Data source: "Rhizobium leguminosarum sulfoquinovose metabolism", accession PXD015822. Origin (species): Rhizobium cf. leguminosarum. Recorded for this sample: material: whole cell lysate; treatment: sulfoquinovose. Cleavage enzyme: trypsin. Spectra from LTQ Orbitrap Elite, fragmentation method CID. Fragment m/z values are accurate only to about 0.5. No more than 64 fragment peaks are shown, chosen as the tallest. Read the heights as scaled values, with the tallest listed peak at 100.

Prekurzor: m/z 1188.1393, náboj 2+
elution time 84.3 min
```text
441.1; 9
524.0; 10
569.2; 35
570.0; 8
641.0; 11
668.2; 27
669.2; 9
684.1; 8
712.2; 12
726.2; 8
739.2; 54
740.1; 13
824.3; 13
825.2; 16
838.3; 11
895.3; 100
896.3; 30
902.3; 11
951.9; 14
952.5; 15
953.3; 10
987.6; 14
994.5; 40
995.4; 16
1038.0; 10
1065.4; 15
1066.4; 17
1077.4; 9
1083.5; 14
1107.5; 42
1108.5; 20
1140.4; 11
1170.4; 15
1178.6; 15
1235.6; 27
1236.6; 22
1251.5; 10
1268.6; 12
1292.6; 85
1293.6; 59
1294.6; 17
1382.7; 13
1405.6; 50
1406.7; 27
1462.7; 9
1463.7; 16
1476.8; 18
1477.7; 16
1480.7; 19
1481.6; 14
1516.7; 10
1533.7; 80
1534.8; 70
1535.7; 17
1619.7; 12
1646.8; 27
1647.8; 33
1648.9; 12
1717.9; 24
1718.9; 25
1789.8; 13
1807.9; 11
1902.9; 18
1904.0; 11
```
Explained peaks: y(7) = 569.2, y(8) = 668.2, y(9) = 739.2, y(10) = 838.3, y(11) = 895.3, y(12) = 994.5, y(13) = 1107.5, y(14) = 1178.6, y(15) = 1235.6, y(16) = 1292.6, y(17) = 1405.6, y(18) = 1476.8, y(19) = 1533.7, y(20) = 1646.8, y(21) = 1717.9, y(24) = 1902.9, y(24)(2+) = 951.9, y(25)(2+) = 987.6, y(26)(2+) = 1038.0, b(13) = 1083.5, b(14) = 1140.4, b(16) = 1268.6, b(18) = 1480.7, y(19)-NH3 = 1516.7, b(9)-NH3 = 712.2, b(10)-H2O = 824.3, b(10)-NH3 = 825.2, b(12)-NH3 = 953.3, b(13)-H2O = 1065.4, b(13)-NH3 = 1066.4, b(16)-NH3 = 1251.5, b(18)-H2O = 1462.7, b(18)-NH3 = 1463.7, b(20)-NH3 = 1619.7, b(22)-NH3 = 1789.8, y(7)+i = 570.0, y(8)+i = 669.2, y(9)+i = 740.1, y(11)+i = 896.3, y(12)+i = 995.4, y(13)+i = 1108.5, y(15)+i = 1236.6, y(16)+i = 1293.6, y(17)+i = 1406.7, y(18)+i = 1477.7, b(18)+i = 1481.6, y(19)+i = 1534.8, y(20)+i = 1647.8, y(21)+i = 1718.9, y(24)+i = 1904.0
Peptide candidates:
  VSNTAGGAALGALGGALVGVAVGGGGHGK - 0.99
Calculated mass: 2374.2717 Da
Error: -3.2 ppm
Bonds covered: 18 of 28
Neutral mass: 2374.264 Da
Order taken from the database: V1-N3, G6-A8, G23-K29